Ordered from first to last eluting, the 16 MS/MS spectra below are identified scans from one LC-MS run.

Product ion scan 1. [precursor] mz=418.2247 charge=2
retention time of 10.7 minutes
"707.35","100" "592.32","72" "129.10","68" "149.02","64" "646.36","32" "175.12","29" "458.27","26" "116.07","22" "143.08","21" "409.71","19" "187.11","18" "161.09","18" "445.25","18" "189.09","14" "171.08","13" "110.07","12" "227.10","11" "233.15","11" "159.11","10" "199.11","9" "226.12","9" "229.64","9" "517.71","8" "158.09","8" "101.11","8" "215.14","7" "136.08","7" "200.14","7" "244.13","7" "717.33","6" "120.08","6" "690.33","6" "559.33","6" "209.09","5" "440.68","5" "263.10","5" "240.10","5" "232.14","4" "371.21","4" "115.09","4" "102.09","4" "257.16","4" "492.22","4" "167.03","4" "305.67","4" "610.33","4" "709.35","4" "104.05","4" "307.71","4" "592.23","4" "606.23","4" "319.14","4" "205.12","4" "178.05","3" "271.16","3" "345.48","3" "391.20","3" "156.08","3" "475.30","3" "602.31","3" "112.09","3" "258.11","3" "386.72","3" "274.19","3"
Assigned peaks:
* 707.35 = y6
* 592.32 = y5
* 175.12 = y1
* 409.71 = prec-NH3^2
* 445.25 = y4
* 227.10 = b2-NH3
* 226.12 = b2-H2O
* 158.09 = y1-NH3
* 101.11 = a1
* 244.13 = b2
* 120.08 = F immonium
* 690.33 = y6-NH3
* 371.21 = y3-NH3
* 257.16 = y2-NH3
* 319.14 = FGN internal
* 391.20 = b3
* 112.09 = R-NH3 immonium
* 274.19 = y2
Best hit: KDFGNVR - 99%
Calculated monoisotopic mass: 834.4348 Da; Mass error: +0.1 ppm; Bonds covered: 5 of 6; Measured neutral mass: 834.435 Da

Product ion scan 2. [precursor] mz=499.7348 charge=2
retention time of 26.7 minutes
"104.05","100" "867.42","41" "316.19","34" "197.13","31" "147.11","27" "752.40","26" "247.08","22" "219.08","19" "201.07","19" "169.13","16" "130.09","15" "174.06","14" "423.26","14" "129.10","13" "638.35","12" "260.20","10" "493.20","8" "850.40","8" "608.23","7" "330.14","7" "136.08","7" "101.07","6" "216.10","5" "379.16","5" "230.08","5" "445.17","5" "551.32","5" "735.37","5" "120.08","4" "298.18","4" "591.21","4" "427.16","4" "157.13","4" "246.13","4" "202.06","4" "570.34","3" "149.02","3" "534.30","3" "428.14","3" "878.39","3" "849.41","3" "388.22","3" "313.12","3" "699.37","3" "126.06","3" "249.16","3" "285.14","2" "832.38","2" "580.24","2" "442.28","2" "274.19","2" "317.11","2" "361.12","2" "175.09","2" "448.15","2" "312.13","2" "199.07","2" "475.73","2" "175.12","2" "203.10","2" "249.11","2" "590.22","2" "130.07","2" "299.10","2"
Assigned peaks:
* 104.05 = M immonium
* 867.42 = y7
* 147.11 = y1
* 752.40 = y6
* 247.08 = b2
* 219.08 = a2
* 130.09 = y1-NH3
* 423.26 = y3
* 129.10 = y1-H2O
* 638.35 = y5
* 260.20 = y2
* 493.20 = NSQY internal
* 850.40 = y7-NH3
* 330.14 = NSQ internal
* 136.08 = Y immonium
* 101.07 = Q immonium
* 216.10 = SQ internal
* 379.16 = SQY internal
* 230.08 = DN internal
* 445.17 = DNSQ internal
* 551.32 = y4
* 735.37 = y6-NH3
* 534.30 = y4-NH3
* 849.41 = y7-H2O
* 317.11 = DNS internal
* 361.12 = b3
* 448.15 = b4
* 312.13 = NSQ-H2O internal
* 299.10 = DNS-H2O internal
Best hit: MDNSQYIK - 99%
Calculated monoisotopic mass: 997.4539 Da; Mass error: +1.2 ppm; Bonds covered: 7 of 7; Measured neutral mass: 997.455 Da

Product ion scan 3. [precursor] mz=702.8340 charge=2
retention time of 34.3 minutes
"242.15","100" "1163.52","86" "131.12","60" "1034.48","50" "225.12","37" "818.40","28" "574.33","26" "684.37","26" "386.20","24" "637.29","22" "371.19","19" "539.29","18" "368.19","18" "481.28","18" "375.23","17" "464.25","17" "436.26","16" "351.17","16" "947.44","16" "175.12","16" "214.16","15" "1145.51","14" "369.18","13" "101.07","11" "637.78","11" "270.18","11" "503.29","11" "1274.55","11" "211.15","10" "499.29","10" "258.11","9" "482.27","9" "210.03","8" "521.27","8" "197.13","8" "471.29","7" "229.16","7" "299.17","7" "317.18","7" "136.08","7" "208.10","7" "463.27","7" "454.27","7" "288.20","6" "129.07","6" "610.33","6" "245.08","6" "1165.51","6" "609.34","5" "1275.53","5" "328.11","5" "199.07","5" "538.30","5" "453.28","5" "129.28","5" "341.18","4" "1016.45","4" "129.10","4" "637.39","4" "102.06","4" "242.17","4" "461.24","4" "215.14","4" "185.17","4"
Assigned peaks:
* 242.15 = b2
* 1163.52 = y10
* 1034.48 = y9
* 225.12 = b2-NH3
* 818.40 = y7
* 574.33 = y5
* 637.29 = y11-H2O^2
* 371.19 = b3
* 375.23 = y3
* 947.44 = y8
* 175.12 = y1
* 214.16 = a2
* 1145.51 = y10-H2O
* 101.07 = Q immonium
* 637.78 = y11-NH3^2
* 503.29 = y4
* 1274.55 = y11-NH3
* 258.11 = QE internal
* 288.20 = y2
* 245.08 = ED internal
* 1016.45 = y9-H2O
* 102.06 = E immonium
Best hit: LQESEDEAQSLR - 99%
Calculated monoisotopic mass: 1403.6529 Da; Mass error: +0.4 ppm; Bonds covered: 9 of 11; Measured neutral mass: 1403.653 Da

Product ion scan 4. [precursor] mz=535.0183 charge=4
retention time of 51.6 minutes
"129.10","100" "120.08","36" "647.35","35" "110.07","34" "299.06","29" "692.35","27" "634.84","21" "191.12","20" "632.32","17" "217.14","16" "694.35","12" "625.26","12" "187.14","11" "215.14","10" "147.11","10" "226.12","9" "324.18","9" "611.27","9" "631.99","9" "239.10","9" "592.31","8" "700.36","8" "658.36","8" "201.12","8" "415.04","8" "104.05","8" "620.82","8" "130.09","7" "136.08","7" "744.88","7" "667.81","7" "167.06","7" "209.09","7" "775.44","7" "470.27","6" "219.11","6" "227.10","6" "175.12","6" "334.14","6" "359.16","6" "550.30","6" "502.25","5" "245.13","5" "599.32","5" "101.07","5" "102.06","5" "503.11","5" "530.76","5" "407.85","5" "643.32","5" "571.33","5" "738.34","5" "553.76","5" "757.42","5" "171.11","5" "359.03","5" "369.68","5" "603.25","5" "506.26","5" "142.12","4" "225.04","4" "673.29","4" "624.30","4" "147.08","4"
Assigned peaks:
* 129.10 = y1-H2O
* 120.08 = F immonium
* 647.35 = y5
* 110.07 = H immonium
* 634.84 = y10^2
* 632.32 = y15^3 isotope
* 625.26 = b10^2
* 147.11 = y1
* 226.12 = b2-H2O
* 324.18 = y5^2
* 631.99 = y15^3
* 700.36 = y11^2
* 104.05 = M immonium
* 130.09 = y1-NH3
* 775.44 = y6
* 227.10 = b2-NH3
* 359.16 = b3
* 550.30 = y4
* 101.07 = Q immonium
* 102.06 = E immonium
* 530.76 = prec-NH3^4
* 738.34 = b6
* 369.68 = b6^2
* 506.26 = y16^4
* 673.29 = b11-NH3^2
Best hit: DKDLEHMENHLKPFQQK - 99%
Calculated monoisotopic mass: 2136.0422 Da; Mass error: +0.9 ppm; Bonds covered: 10 of 16; Organism: Marchantia polymorpha; Measured neutral mass: 2136.044 Da

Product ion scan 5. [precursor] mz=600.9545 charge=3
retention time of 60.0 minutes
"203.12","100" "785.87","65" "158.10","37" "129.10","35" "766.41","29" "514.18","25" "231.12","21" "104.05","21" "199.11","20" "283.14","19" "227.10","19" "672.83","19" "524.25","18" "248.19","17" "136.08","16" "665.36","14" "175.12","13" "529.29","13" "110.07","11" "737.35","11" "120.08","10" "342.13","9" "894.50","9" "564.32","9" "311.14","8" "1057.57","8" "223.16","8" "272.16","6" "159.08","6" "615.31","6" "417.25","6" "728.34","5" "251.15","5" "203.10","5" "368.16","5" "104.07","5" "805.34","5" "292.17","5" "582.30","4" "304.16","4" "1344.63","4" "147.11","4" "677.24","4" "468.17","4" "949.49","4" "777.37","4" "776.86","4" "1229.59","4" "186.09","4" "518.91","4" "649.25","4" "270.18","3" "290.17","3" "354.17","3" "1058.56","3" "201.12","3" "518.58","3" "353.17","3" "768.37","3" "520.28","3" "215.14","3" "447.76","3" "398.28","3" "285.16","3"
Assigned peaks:
* 203.12 = a2
* 785.87 = y13^2
* 766.41 = y6
* 514.18 = PEDGD internal
* 231.12 = b2
* 104.05 = M immonium
* 199.11 = PE-CO internal
* 227.10 = PE internal
* 672.83 = y11^2
* 524.25 = y13^3
* 136.08 = Y immonium
* 665.36 = y5
* 175.12 = y1
* 529.29 = y8^2
* 737.35 = y12^2
* 120.08 = F immonium
* 342.13 = PED internal
* 894.50 = y7
* 564.32 = y4
* 1057.57 = y8
* 615.31 = y10^2
* 417.25 = y3
* 728.34 = y12-H2O^2
* 203.10 = TT internal
* 292.17 = YK internal
* 304.16 = y2
* 677.24 = PEDGDY internal
* 777.37 = y13-NH3^2
* 776.86 = y13-H2O^2
* 520.28 = y8-H2O^2
* 447.76 = y7^2
Best hit: MVPEDGDYKTTFIER - 99%
Calculated monoisotopic mass: 1799.8400 Da; Mass error: +0.9 ppm; Bonds covered: 12 of 14; Measured neutral mass: 1799.842 Da

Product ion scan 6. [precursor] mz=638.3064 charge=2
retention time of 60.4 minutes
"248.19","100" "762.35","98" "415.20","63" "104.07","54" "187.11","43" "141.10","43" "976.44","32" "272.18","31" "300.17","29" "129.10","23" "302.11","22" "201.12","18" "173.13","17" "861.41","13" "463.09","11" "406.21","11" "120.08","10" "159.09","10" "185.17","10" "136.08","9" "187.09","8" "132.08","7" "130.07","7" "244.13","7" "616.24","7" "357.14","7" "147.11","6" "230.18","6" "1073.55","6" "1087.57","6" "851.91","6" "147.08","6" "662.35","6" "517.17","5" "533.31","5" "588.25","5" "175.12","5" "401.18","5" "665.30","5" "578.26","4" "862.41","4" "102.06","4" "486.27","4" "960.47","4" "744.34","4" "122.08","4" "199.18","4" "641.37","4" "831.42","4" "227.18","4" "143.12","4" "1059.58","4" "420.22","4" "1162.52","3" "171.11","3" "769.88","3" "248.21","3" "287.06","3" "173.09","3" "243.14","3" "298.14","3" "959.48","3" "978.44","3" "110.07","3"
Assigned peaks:
* 762.35 = y7
* 415.20 = b3
* 976.44 = y9
* 272.18 = a2
* 300.17 = b2
* 129.10 = y1-H2O
* 861.41 = y8
* 406.21 = y3
* 159.09 = W immonium
* 357.14 = PSGD internal
* 147.11 = y1
* 517.17 = PSGDC[Carbamidomethyl] internal
* 401.18 = WDV internal
* 665.30 = y6
* 578.26 = y5
* 744.34 = y7-H2O
* 1162.52 = y10
Best hit: IWDVPSGDC[Carbamidomethyl]VK - 99%
Calculated monoisotopic mass: 1274.5965 Da; Mass error: +1.4 ppm; Bonds covered: 8 of 10; Organism: Marchantia polymorpha; Measured neutral mass: 1274.598 Da

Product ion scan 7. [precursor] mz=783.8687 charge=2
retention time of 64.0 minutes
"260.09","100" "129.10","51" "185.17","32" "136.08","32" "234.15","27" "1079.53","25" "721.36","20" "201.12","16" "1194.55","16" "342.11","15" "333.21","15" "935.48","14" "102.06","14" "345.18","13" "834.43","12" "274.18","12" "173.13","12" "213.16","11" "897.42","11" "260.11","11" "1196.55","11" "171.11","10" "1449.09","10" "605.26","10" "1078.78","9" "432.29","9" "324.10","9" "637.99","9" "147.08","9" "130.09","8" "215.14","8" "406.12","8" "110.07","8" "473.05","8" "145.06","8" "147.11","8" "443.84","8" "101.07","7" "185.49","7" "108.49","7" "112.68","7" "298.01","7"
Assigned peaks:
* 260.09 = b3
* 129.10 = y1-H2O
* 234.15 = y2
* 1079.53 = y10
* 721.36 = y6
* 333.21 = y3
* 935.48 = y8
* 102.06 = E immonium
* 834.43 = y7
* 432.29 = y4
* 130.09 = y1-NH3
* 215.14 = TI internal
* 145.06 = b2
* 147.11 = y1
Best hit: SGDLDGSTIC[Carbamidomethyl]EVVSK - 99%
Calculated monoisotopic mass: 1565.7243 Da; Mass error: -0.9 ppm; Bonds covered: 10 of 14; Organism: Marchantia polymorpha; Measured neutral mass: 1565.723 Da

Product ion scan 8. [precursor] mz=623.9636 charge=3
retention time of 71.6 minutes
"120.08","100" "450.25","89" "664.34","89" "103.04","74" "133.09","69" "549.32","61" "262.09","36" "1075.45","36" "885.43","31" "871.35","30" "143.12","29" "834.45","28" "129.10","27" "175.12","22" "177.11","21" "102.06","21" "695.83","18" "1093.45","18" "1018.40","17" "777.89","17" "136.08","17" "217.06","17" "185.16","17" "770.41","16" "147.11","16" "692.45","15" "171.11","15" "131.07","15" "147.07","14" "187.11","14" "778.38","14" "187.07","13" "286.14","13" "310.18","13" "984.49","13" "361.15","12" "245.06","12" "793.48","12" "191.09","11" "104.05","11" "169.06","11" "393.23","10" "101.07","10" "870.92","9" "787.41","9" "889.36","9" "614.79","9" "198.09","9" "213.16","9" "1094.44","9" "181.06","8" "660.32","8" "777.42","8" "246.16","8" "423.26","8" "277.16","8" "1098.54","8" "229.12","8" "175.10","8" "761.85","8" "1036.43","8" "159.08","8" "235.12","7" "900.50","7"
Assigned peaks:
* 120.08 = F immonium
* 450.25 = y4
* 664.34 = y6
* 549.32 = y5
* 1075.45 = b11-H2O
* 871.35 = b9-H2O
* 143.12 = GI-CO internal
* 834.45 = y8
* 175.12 = y1
* 102.06 = a1
* 1093.45 = b11
* 777.89 = y15^2
* 171.11 = GI internal
* 187.07 = b2
* 286.14 = GID internal
* 169.06 = b2-H2O
* 393.23 = y3
* 870.92 = y17^2
* 889.36 = b9
* 777.42 = y7
* 246.16 = y2
* 229.12 = ID internal
* 1036.43 = b10
* 159.08 = a2
Best hit: EGEGSRESGFGIDVGFAR - 99%
Calculated monoisotopic mass: 1868.8653 Da; Mass error: +2.0 ppm; Bonds covered: 12 of 17; Measured neutral mass: 1868.869 Da

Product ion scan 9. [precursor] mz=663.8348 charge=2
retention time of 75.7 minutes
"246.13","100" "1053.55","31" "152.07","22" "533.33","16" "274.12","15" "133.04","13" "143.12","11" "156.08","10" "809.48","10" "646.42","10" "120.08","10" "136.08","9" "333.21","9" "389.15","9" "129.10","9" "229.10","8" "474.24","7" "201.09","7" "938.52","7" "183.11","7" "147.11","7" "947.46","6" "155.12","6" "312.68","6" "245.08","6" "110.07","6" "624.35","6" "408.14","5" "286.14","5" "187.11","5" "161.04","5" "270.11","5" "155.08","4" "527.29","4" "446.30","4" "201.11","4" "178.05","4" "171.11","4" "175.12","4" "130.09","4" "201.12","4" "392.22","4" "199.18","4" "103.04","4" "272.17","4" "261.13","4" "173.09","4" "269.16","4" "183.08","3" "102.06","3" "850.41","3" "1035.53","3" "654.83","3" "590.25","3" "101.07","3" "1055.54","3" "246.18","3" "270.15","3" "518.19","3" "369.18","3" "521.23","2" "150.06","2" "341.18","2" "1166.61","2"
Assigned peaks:
* 246.13 = a2
* 1053.55 = y9
* 533.33 = y5
* 274.12 = b2
* 133.04 = a1
* 809.48 = y7
* 646.42 = y6
* 136.08 = Y immonium
* 333.21 = y3
* 389.15 = b3
* 129.10 = y1-H2O
* 938.52 = y8
* 183.11 = IS-H2O internal
* 147.11 = y1
* 245.08 = DE internal
* 408.14 = DEY internal
* 187.11 = SV internal
* 446.30 = y4
* 130.09 = y1-NH3
* 201.12 = IS internal
* 102.06 = E immonium
* 1035.53 = y9-H2O
* 654.83 = prec-H2O^2
* 246.18 = y2
* 518.19 = b4
* 521.23 = IDEY internal
Best hit: C[Carbamidomethyl]IDEYISLSVK - 99%
Calculated monoisotopic mass: 1325.6537 Da; Mass error: +1.0 ppm; Bonds covered: 9 of 10; Organism: Marchantia polymorpha; Measured neutral mass: 1325.655 Da

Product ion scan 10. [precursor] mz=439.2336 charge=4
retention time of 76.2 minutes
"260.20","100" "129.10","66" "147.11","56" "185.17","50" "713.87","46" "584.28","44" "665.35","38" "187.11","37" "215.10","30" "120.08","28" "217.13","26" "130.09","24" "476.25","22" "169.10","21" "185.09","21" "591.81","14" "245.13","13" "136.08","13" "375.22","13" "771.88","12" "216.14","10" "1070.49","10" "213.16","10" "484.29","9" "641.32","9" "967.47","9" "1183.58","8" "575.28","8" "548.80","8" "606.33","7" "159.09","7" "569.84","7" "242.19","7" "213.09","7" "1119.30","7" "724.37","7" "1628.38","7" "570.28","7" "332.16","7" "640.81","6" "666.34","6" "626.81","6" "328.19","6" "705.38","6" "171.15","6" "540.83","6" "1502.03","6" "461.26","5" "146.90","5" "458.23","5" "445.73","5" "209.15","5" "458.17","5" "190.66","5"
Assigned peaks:
* 260.20 = y2
* 129.10 = y1-H2O
* 147.11 = y1
* 185.17 = a2
* 713.87 = y11^2
* 665.35 = y10^2
* 187.11 = VD-CO internal
* 215.10 = VD internal
* 120.08 = F immonium
* 217.13 = PF-CO internal
* 130.09 = y1-NH3
* 476.25 = y11^3
* 185.09 = DP-CO internal
* 591.81 = y9^2
* 245.13 = PF internal
* 136.08 = Y immonium
* 375.22 = y3
* 216.14 = SK internal
* 213.16 = b2
* 159.09 = W immonium
* 242.19 = y2-H2O
* 213.09 = DP internal
* 724.37 = y5
* 332.16 = PFS internal
* 328.19 = b3
Best hit: IVDPFSKKDWYDIK - 99%
Calculated monoisotopic mass: 1752.9087 Da; Mass error: -1.9 ppm; Bonds covered: 8 of 13; Measured neutral mass: 1752.905 Da

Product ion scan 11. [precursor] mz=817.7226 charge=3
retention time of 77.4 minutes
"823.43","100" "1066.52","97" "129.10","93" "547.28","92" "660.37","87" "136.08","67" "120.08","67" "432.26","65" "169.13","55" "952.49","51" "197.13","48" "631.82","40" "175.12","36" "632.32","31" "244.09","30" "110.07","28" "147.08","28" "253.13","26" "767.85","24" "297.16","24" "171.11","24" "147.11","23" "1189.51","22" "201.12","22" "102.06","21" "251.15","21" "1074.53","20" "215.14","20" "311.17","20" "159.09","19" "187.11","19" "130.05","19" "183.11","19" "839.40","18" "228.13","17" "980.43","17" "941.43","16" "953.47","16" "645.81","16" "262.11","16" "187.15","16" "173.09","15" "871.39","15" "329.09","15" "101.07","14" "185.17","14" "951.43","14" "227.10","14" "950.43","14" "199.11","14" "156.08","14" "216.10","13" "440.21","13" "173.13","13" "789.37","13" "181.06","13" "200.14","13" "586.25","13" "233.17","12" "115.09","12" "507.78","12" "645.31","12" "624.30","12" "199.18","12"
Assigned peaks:
* 823.43 = y7
* 1066.52 = y9
* 547.28 = y5
* 660.37 = y6
* 136.08 = Y immonium
* 120.08 = F immonium
* 432.26 = y4
* 169.13 = PV-CO internal
* 952.49 = y8
* 197.13 = PV internal
* 631.82 = y11^2
* 175.12 = y1
* 244.09 = NE internal
* 171.11 = AV internal
* 1189.51 = b11
* 201.12 = IS internal
* 102.06 = E immonium
* 311.17 = PVN internal
* 183.11 = IS-H2O internal
* 871.39 = b7
* 216.10 = b4-NH3^2
* 440.21 = PVNE internal
* 173.13 = IS-CO internal
* 586.25 = b11-H2O^2
Best hit: FKDGYM[Oxidation]ISSGSPVNEYIDSAVR - 90%
Calculated monoisotopic mass: 2450.1424 Da; Mass error: +1.5 ppm; Bonds covered: 9 of 21; Measured neutral mass: 2450.146 Da

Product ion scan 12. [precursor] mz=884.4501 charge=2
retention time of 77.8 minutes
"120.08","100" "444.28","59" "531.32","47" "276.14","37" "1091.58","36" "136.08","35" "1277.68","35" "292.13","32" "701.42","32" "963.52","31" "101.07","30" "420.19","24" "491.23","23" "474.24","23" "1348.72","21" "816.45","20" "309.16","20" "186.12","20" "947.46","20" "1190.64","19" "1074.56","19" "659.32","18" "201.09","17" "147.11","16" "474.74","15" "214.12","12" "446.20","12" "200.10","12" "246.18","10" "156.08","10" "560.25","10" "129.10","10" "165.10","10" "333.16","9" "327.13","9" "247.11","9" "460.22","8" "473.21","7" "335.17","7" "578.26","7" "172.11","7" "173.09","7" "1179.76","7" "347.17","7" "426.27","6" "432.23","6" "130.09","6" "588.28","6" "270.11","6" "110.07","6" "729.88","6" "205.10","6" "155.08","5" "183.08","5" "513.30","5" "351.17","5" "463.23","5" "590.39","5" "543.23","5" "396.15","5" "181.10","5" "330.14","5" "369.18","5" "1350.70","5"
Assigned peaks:
* 120.08 = F immonium
* 444.28 = y4
* 531.32 = y5
* 276.14 = FQ internal
* 1091.58 = y10
* 1277.68 = y12
* 292.13 = b3
* 701.42 = y7
* 963.52 = y9
* 101.07 = Q immonium
* 420.19 = b4
* 491.23 = b5
* 1348.72 = y13
* 816.45 = y8
* 1190.64 = y11
* 1074.56 = y10-NH3
* 659.32 = b7-H2O
* 147.11 = y1
* 200.10 = QA internal
* 246.18 = y2
* 560.25 = b6-H2O
* 129.10 = y1-H2O
* 333.16 = GFQ internal
* 473.21 = b5-H2O
* 578.26 = b6
* 172.11 = QA-CO internal
* 347.17 = FQA internal
* 426.27 = y4-H2O
* 130.09 = y1-NH3
* 729.88 = y14-H2O^2
* 205.10 = GF internal
* 513.30 = y5-H2O
* 463.23 = a5
Best hit: SGFQASVQFDGISPTVK - 99%
Calculated monoisotopic mass: 1766.8839 Da; Mass error: +1.0 ppm; Bonds covered: 12 of 16; Measured neutral mass: 1766.886 Da

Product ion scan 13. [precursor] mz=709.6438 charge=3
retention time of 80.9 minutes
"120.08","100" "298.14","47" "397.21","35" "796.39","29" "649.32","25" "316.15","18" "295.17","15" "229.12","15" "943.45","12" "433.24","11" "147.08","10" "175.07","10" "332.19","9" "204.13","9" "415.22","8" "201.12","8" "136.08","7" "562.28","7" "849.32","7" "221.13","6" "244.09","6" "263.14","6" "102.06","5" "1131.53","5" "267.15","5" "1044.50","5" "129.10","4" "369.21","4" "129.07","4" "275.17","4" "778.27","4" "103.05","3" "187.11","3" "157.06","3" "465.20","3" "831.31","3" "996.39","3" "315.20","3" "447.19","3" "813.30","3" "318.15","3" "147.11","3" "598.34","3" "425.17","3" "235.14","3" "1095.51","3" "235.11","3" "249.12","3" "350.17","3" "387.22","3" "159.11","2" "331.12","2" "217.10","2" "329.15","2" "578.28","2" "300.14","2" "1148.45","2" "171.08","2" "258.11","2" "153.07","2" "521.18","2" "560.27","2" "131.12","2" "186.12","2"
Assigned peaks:
* 120.08 = F immonium
* 796.39 = y8
* 649.32 = y7
* 943.45 = y9
* 433.24 = y5
* 147.08 = a2
* 175.07 = b2
* 332.19 = y4
* 204.13 = y2
* 562.28 = y6
* 849.32 = b9
* 221.13 = TF-CO internal
* 244.09 = b3-H2O
* 102.06 = E immonium
* 1131.53 = y11
* 1044.50 = y10
* 129.10 = y1-H2O
* 129.07 = GA internal
* 275.17 = y3
* 187.11 = y2-NH3
* 157.06 = b2-H2O
* 465.20 = FSET internal
* 831.31 = b9-H2O
* 996.39 = b10
* 147.11 = y1
* 235.11 = FS internal
* 249.12 = TF internal
* 331.12 = b4-H2O
* 217.10 = FS-H2O internal
* 329.15 = QEA internal
* 258.11 = QE internal
* 521.18 = b6
* 186.12 = y2-H2O
Best hit: SSSSGDQEAFSTFFSETGAGK - 99%
Calculated monoisotopic mass: 2125.9076 Da; Mass error: +0.9 ppm; Bonds covered: 14 of 20; Organism: Marchantia polymorpha; Measured neutral mass: 2125.910 Da

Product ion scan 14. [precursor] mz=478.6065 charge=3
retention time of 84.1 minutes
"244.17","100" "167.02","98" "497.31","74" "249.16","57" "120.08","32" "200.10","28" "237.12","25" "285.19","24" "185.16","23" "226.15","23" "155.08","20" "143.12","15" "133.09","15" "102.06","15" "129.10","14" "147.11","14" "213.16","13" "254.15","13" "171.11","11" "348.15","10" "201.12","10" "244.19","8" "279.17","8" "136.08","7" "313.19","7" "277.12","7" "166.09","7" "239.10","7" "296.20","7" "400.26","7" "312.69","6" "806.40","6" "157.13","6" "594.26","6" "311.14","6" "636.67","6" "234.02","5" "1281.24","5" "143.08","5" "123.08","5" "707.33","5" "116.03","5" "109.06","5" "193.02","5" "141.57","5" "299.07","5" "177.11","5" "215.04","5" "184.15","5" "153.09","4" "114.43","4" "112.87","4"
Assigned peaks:
* 244.17 = y2
* 497.31 = y5
* 249.16 = y5^2
* 120.08 = F immonium
* 185.16 = a2
* 226.15 = y2-H2O
* 155.08 = PG internal
* 102.06 = E immonium
* 129.10 = y1-H2O
* 147.11 = y1
* 213.16 = b2
* 254.15 = PGV internal
* 348.15 = FEA internal
* 201.12 = VT internal
* 136.08 = Y immonium
* 277.12 = FE internal
* 296.20 = b3-H2O
* 400.26 = y4
* 311.14 = YF internal
Best hit: LVTYFEALPGVPK - 90%
Calculated monoisotopic mass: 1432.7966 Da; Mass error: +0.7 ppm; Bonds covered: 5 of 12; Organism: Marchantia polymorpha; Measured neutral mass: 1432.798 Da

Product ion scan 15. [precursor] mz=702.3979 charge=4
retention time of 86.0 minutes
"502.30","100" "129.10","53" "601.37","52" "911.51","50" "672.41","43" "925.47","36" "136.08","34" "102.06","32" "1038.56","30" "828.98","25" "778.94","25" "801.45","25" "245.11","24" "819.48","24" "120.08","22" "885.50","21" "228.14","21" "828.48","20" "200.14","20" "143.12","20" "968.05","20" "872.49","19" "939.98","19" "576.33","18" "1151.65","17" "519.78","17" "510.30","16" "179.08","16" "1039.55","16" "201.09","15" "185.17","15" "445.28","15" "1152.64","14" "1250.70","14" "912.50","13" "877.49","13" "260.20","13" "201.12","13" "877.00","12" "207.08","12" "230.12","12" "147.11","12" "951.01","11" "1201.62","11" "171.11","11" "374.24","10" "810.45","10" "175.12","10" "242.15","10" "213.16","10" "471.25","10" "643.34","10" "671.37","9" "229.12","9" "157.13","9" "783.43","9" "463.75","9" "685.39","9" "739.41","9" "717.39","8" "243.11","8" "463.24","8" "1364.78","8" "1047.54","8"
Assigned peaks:
* 502.30 = y5
* 129.10 = y1-H2O
* 601.37 = y6
* 911.51 = b18^2
* 672.41 = y7
* 925.47 = b10
* 102.06 = E immonium
* 1038.56 = b11
* 828.98 = y16^2 isotope
* 778.94 = y15^2
* 801.45 = y8
* 228.14 = IN internal
* 828.48 = y16^2
* 200.14 = IN-CO internal
* 143.12 = GI-CO internal
* 968.05 = b19^2
* 872.49 = y9
* 576.33 = b12^2
* 1151.65 = b12
* 519.78 = b11^2
* 510.30 = b6
* 201.09 = AE internal
* 185.17 = LV-CO internal
* 445.28 = y4
* 1250.70 = b13
* 260.20 = y2
* 201.12 = DL-CO internal
* 230.12 = TQ internal
* 147.11 = y1
* 171.11 = GI internal
* 374.24 = y3
* 810.45 = b9
* 213.16 = LV internal
* 229.12 = DL internal
* 783.43 = y8-H2O
* 463.75 = b10^2 isotope
* 739.41 = b8
* 243.11 = GAN internal
* 463.24 = b10^2
Best hit: KGGPGITQADLLVINKTDLAEAVGANLK - 99%
Calculated monoisotopic mass: 2805.5600 Da; Mass error: +0.9 ppm; Bonds covered: 17 of 27; Organism: Marchantia polymorpha; Measured neutral mass: 2805.562 Da

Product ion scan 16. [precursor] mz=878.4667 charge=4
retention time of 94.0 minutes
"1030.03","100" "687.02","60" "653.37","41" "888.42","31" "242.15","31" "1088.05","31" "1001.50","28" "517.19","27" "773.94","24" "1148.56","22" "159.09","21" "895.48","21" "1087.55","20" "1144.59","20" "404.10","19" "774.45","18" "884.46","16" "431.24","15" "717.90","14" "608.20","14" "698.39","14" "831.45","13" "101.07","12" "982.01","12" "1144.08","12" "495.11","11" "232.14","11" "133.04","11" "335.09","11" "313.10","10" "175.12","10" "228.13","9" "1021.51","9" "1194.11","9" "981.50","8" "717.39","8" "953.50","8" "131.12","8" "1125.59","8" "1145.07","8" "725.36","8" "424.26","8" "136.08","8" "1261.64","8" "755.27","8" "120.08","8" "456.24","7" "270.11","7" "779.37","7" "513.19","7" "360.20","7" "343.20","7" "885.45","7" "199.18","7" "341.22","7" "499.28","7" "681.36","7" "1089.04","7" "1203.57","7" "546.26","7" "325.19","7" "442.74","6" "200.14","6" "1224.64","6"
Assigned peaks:
* 1030.03 = y19^2
* 687.02 = y19^3
* 653.37 = y12^2
* 242.15 = b2
* 1088.05 = y20^2 isotope
* 773.94 = y14^2
* 159.09 = W immonium
* 895.48 = y16^2
* 1087.55 = y20^2
* 1144.59 = y21^2 isotope
* 884.46 = b7
* 717.90 = y13^2 isotope
* 698.39 = b6
* 831.45 = y15^2
* 101.07 = Q immonium
* 1144.08 = y21^2
* 175.12 = y1
* 228.13 = VQ internal
* 1021.51 = y19-NH3^2
* 981.50 = y18^2
* 717.39 = y13^2
* 1125.59 = b9
* 725.36 = y20^3
* 424.26 = b4-H2O
* 456.24 = QVID internal
* 270.11 = DPG internal
* 513.19 = PGDQD internal
* 343.20 = b3
* 341.22 = LQV internal
* 681.36 = b6-NH3
* 325.19 = b3-H2O
* 200.14 = VQ-CO internal
Best hit: IQTVQQWLQVIDPGDQDLQGPIEEGPRPVVR - 99%
Calculated monoisotopic mass: 3509.8267 Da; Mass error: +3.1 ppm; Bonds covered: 15 of 30; Measured neutral mass: 3509.838 Da

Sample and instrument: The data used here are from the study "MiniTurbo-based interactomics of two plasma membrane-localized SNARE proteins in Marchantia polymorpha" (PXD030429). Sample: Marchantia polymorpha. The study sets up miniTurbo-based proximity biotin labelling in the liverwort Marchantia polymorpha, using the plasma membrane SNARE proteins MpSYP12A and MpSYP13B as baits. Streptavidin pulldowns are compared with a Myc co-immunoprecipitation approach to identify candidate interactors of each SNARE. The protein sample was treated with trypsin for digestion. The mass spectrometer used was Q Exactive, with HCD as the fragmentation method.